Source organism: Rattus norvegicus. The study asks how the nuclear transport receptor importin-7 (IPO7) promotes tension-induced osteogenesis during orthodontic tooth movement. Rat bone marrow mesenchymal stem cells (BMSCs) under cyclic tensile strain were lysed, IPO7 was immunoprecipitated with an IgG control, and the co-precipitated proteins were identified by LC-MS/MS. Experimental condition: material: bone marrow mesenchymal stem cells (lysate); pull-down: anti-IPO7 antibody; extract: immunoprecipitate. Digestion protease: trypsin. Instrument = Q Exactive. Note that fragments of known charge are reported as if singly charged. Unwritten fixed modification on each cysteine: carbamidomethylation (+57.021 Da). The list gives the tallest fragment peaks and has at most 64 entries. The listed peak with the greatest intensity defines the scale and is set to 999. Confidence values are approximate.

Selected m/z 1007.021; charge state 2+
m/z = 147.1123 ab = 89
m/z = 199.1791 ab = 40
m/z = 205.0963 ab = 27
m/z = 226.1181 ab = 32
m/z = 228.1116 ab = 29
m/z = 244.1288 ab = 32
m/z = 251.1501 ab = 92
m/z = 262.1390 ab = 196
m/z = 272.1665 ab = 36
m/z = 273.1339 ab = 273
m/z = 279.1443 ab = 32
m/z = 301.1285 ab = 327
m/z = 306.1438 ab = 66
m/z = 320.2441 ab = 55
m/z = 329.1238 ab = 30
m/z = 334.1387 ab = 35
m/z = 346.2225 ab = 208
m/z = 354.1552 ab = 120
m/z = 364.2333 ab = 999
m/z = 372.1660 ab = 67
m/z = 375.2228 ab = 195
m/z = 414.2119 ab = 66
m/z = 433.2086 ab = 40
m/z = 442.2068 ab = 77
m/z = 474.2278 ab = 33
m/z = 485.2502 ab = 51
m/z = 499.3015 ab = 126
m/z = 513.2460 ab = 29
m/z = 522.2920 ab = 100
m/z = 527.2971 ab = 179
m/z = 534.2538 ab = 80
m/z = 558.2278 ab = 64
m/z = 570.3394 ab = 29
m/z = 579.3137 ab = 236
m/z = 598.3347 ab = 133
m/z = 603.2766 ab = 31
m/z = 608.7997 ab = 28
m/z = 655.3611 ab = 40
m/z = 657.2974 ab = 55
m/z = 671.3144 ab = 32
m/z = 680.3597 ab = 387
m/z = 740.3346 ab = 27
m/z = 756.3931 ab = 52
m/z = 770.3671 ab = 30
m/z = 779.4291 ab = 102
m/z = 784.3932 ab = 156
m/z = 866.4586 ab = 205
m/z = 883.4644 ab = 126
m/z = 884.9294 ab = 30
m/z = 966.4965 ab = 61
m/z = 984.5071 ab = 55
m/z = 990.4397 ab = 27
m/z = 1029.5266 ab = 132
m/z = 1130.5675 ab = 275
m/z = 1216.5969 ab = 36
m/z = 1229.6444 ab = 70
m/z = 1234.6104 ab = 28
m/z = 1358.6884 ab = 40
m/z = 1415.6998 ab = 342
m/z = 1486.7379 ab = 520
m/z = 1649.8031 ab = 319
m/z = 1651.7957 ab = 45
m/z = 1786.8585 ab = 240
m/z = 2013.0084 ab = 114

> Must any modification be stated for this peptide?
The answer is no.

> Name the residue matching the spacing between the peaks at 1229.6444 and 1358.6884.
The residue mass of glutamate (E) is 129.0426, which matches the gap of 129.0440.

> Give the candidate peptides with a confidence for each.
LLHYAGEVTYSVTGFLDK
Probability correct: 99%

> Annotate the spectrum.
| m/z | ion |
|---|---|
| 147.1123 | y1 |
| 262.1390 | y2 |
| 375.2228 | y3 |
| 522.2920 | y4 |
| 579.3137 | y5 |
| 680.3597 | y6 |
| 779.4291 | y7 |
| 866.4586 | y8 |
| 1029.5266 | y9 |
| 1130.5675 | y10 |
| 1229.6444 | y11 |
| 1358.6884 | y12 |
| 1415.6998 | y13 |
| 1486.7379 | y14 |
| 1649.8031 | y15 |
| 1786.8585 | y16 |
| 364.2333 | b3 |
| 527.2971 | b4 |
| 598.3347 | b5 |
| 655.3611 | b6 |
| 784.3932 | b7 |
| 883.4644 | b8 |
| 984.5071 | b9 |
| 1234.6104 | b11 |
| 244.1288 | y2-H2O |
| 884.9294 | y16-H2O(2+) |
| 346.2225 | b3-H2O |
| 966.4965 | b9-H2O |
| 1216.5969 | b11-H2O |
| 608.7997 | b11-H2O(2+) |
| 199.1791 | a2 |
| 499.3015 | a4 |
| 570.3394 | a5 |
| 205.0963 | int(GF) |
| 251.1501 | int(LH) |
| 273.1339 | int(HY-CO) |
| 301.1285 | int(HY) |
| 306.1438 | int(TGF) |
| 372.1660 | int(HYA) |
| 414.2119 | int(LHY) |
| 433.2086 | int(GFLD) |
| 485.2502 | int(LHYA) |

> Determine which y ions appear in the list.
y1, y2, y3, y4, y5, y6, y7, y8, y9, y10, y11, y12, y13, y14, y15 and y16.

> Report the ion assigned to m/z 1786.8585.
The peak at m/z 1786.8585 belongs to y16, i.e. the last 16 residues (HYAGEVTYSVTGFLDK), charge 1+.

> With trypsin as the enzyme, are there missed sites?
No missed sites.